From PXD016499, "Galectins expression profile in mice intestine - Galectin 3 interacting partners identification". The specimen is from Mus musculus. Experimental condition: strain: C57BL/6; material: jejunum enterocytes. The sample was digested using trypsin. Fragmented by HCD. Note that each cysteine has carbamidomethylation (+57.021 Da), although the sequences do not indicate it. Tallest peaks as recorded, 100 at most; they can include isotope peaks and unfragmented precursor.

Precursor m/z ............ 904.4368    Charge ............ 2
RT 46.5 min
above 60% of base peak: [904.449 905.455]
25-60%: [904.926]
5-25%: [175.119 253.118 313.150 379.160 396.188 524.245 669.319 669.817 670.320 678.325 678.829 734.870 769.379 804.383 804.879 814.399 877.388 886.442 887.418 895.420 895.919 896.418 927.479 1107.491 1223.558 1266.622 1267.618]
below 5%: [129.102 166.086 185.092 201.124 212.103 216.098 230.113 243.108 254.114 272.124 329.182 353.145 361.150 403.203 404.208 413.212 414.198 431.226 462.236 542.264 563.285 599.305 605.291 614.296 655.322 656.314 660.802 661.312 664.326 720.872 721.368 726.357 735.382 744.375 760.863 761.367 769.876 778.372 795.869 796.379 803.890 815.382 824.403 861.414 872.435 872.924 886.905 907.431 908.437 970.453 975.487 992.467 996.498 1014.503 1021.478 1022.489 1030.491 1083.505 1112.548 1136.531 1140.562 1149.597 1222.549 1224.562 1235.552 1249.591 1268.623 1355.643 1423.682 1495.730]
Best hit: (+26.02)-QGTTQPGHHGLSQISSF (prob. 90%)
Share of listed intensity explained: 33%; Backbone bonds with an ion: 13 of 16; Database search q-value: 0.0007; Protein match: Lactase/phlorizin hydrolase (Lct, F8VPT3); Neutral mass: 1806.859 Da
Labelled peaks:
y1	166.086
y2	253.118
y9	975.487
y10	1112.548
y12	1266.622
y14	1495.730
b2	212.103
b3	313.150
b4	414.198
b9	970.453
b11	1140.562
b12^2	614.296
b13	1355.643
b13^2	678.325
b14^2	734.870
y5-H2O	563.285
y12-NH3	1249.591
b4-H2O	396.188
b5-H2O	524.245
b8-H2O	815.382
b12-H2O^2	605.291
b13-H2O^2	669.319
b13-NH3^2	669.817
b14-NH3^2	726.357
b15-H2O^2	769.379
p-NH3^2	895.919
LS internal	201.124
SQ internal	216.098
TQ internal	230.113
LSQ internal	329.182
PGHHGL internal	599.305
b13-NH3^2 isotope	670.320
b13^2 isotope	678.829
b15-H2O^2 isotope	769.876
p-NH3^2 isotope	896.418
y12 isotope	1267.618
y12 2nd isotope	1268.623